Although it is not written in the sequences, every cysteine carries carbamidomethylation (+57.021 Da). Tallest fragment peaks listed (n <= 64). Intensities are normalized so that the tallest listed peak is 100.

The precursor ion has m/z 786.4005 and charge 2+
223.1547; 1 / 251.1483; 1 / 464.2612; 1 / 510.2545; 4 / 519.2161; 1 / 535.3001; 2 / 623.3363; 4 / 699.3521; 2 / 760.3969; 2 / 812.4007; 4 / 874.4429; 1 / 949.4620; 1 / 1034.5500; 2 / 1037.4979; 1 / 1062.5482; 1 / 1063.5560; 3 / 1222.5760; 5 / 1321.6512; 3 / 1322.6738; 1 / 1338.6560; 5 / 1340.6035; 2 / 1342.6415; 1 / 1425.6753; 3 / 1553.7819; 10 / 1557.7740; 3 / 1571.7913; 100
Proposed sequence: HLVNAYNHLFESK
Match probability: 0.99
Other contenders: none found
PTMs: none | Mass error: -1.8 ppm | Matched intensity: 86% | Cleavages seen: 10 of 12 | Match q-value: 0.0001 | Species: Mus musculus | Observed mass: 1570.786 Da | Termini: one end was not made by the enzyme | Order not fixed by the main ion series: H1-L2, F10-E11
Identified fragments:
- 510.2545: y4
- 623.3363: y5
- 760.3969: y6
- 874.4429: y7
- 1037.4979: y8
- 1222.5760: y10
- 1321.6512: y11
- 251.1483: b2
- 464.2612: b4
- 535.3001: b5
- 812.4007: b7
- 949.4620: b8
- 1062.5482: b9
- 1338.6560: b11
- 1425.6753: b12
- 223.1547: a2
- 1034.5500: a9
- 1571.7913: p

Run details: Biological source: Mus musculus. Recorded for this sample: treatment: proximity-dependent biotinylation of Lima1 interactors; extract: anti-biotin antibody enrichment of biotinylated peptides. The peptides result from digestion with trypsin. Note that the instrument was timsTOF Pro. Fragment m/z values are singly charged equivalents where a charge could be assigned, and as recorded otherwise.